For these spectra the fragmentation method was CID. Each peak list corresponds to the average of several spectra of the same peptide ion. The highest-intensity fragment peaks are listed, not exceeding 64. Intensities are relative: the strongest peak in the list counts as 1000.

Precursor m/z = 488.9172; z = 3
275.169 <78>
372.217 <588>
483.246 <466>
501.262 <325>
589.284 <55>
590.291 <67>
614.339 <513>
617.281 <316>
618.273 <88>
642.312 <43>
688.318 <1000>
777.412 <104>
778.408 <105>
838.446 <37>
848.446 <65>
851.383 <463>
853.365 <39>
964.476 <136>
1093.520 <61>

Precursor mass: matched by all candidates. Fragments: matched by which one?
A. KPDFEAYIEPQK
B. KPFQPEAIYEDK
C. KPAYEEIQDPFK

KPDFEAYIEPQK, candidate A.

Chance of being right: 99%
Interpreted peaks: 275.17 = y2, 372.22 = y3, 483.25 = p-NH3 3+, 501.26 = y4, 589.28 = a5, 614.34 = y5, 617.28 = b5, 688.32 = b6, 777.41 = y6, 778.41 = y6 iso1, 848.45 = y7, 851.38 = b7, 964.48 = b8, 1093.52 = b9